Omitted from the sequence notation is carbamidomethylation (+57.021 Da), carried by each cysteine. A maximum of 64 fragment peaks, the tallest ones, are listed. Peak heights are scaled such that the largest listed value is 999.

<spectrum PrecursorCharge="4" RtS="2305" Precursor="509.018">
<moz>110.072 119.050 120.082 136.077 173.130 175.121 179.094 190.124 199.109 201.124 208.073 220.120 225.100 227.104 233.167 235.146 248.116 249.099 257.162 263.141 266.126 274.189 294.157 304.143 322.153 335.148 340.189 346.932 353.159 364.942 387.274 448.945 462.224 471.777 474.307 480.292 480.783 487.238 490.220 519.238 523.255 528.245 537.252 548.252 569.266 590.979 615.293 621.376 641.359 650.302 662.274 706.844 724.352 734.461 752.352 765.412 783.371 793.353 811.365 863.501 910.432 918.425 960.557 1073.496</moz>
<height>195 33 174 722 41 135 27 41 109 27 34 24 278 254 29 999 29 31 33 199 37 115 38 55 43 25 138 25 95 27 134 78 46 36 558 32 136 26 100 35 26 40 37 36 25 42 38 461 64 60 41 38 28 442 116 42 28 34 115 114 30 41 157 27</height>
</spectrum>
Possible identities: {"YVSHQHPSHPQ[Deamidated]LFSIVR": "high, 99%"}
Modifications: deamidation on Q11 | Calculated mass: 2032.0279 Da | Matched intensity: 88% | Cleavages seen: 12 of 16 | Order taken from the database: Y1-V2, S3-H4, P7-H9
Ion assignments: {"235.146": "a2", "136.077": "imm Y", "474.307": "y4", "621.376": "y5", "734.461": "y6", "225.100": "int SH", "227.104": "int PQ[Deamidated]", "263.141": "b2", "110.072": "imm H", "120.082": "imm F", "960.557": "y8", "340.189": "int PQ[Deamidated]L", "480.783": "y8²⁺", "175.121": "y1", "387.274": "y3", "752.352": "b6", "274.189": "y2", "863.501": "y7", "199.109": "int PQ[Deamidated]-CO", "490.220": "int SHQH", "353.159": "int SHQ", "641.359": "y11²⁺", "650.302": "b11²⁺", "304.143": "int HPS-H2O", "322.153": "int HPS", "590.979": "y15³⁺", "173.130": "int SI-CO", "918.425": "b8-H2O", "528.245": "b9-H2O²⁺", "615.293": "b5", "706.844": "b12²⁺", "537.252": "b9²⁺", "266.126": "int HQ", "548.252": "int PSHPQ[Deamidated]", "471.777": "y8-H2O²⁺", "257.162": "y2-NH3", "724.352": "a6", "201.124": "int SI", "1073.496": "b9", "487.238": "b4", "335.148": "int SHQ-H2O"}

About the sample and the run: The specimen is from Homo sapiens. Enzyme used for proteolysis: trypsin. The method of fragmentation was HCD.